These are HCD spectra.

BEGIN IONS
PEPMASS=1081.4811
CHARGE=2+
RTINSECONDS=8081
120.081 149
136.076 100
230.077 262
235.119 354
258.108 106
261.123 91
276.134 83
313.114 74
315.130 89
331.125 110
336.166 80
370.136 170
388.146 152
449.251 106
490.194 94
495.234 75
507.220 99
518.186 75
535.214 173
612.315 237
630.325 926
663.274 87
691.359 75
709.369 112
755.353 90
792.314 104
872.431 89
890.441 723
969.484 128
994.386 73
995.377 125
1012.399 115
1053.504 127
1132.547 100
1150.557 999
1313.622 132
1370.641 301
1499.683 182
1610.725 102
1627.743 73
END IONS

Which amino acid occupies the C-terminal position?
Tyrosine, symbol Y.

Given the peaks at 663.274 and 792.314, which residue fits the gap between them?
The separation is 129.040, consistent with glutamate (E) at residue mass 129.043.

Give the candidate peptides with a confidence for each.
NDTGFQEGYPYPYPHTLY
Confidence: 0.99
Competing matches: -

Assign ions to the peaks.
630.33 = y5, 890.44 = y7, 1053.50 = y8, 1150.56 = y9, 1313.62 = y10, 1370.64 = y11, 1499.68 = y12, 1627.74 = y13, 230.08 = b2, 331.13 = b3, 388.15 = b4, 535.21 = b5, 663.27 = b6, 792.31 = b7, 1012.40 = b9, 612.32 = y5-H2O, 872.43 = y7-H2O, 1132.55 = y9-H2O, 1610.73 = y13-NH3, 313.11 = b3-H2O, 370.14 = b4-H2O, 518.19 = b5-NH3, 994.39 = b9-H2O, 995.38 = b9-NH3, 507.22 = a5, 235.12 = internal PH, 258.11 = internal QE, 261.12 = internal YP, 276.13 = internal FQ, 315.13 = internal QEG, 336.17 = internal PHT, 449.25 = internal PHTL, 495.23 = internal PYPH, 709.37 = internal PYPHTL, 755.35 = internal PYPYPH, 120.08 = imm F, 136.08 = imm Y

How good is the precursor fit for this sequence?
The expected m/z is 1081.4787, making the error +2.2 ppm.